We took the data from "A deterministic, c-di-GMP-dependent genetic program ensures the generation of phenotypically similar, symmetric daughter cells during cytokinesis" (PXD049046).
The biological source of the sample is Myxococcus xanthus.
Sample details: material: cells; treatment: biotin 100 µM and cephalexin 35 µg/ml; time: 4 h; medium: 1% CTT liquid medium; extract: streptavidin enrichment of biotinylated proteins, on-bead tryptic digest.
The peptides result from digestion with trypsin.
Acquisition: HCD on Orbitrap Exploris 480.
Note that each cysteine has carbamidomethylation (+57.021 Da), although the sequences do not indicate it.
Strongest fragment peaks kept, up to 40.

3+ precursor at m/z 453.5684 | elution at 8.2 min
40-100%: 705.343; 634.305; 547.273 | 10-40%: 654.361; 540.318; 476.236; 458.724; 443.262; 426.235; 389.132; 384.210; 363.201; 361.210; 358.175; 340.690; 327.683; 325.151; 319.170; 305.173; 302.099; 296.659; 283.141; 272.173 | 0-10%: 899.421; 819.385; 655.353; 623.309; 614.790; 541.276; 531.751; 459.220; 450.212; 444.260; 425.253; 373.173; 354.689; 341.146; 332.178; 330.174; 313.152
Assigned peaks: 361.210 [y3 +DVK], 476.236 [y4 +D], 547.273 [y5 +A], 634.305 [y6 +S], 705.343 [y7 +A], 819.385 [y8 +N], 458.724 [y9(2+) +P], 373.173 [y11(3+) +SN], 623.309 [y12(2+) +K], 443.262 [b4], 540.318 [b5 +P], 654.361 [b6 +N], 327.683 [b6(2+)], 363.201 [b7(2+) +A], 899.421 [y9-NH3], 450.212 [y9-NH3(2+)], 614.790 [y12-NH3(2+)], 425.253 [b4-H2O], 426.235 [b4-NH3], 319.170 [b6-NH3(2+)], 354.689 [b7-NH3(2+)], 283.141 [internal-PNA], 302.099 [internal-ADD], 389.132 [internal-SADD]
First choice: LKSNPNASADDVK (99%)
Chemical formula: C56H95N17O22
Backbone bonds with an ion: 9 of 12
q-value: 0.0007
From protein: Uncharacterized protein (HNV28_20635, A0A7Y4IJZ3)
Position in protein: 71-83
Cleavage: one end was not made by the enzyme
Residues whose order the peaks leave open: S3-N4, D11-K13